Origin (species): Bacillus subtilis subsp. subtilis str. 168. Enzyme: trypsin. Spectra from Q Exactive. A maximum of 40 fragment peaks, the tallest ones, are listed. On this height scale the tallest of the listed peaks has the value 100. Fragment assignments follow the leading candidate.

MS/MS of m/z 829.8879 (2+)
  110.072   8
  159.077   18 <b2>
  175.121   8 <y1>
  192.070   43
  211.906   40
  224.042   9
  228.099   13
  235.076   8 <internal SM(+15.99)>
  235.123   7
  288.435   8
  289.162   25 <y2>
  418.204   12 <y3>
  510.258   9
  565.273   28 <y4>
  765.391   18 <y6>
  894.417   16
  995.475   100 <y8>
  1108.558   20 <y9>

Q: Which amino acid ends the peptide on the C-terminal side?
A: R, that is, arginine.

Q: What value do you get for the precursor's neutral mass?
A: In daltons, 1657.761, from (m/z − 1.00728) × 2.

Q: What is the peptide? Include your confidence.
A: ASGTSM(+15.99)ITETVFENR
Confidence: confident

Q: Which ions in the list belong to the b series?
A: b2.

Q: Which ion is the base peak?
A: Ion: y8. m/z: 995.475. Corresponds to the last 8 residues (TETVFENR), charge 1+.

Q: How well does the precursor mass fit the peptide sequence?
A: Against the calculated m/z of 829.8882, the error is -0.3 ppm.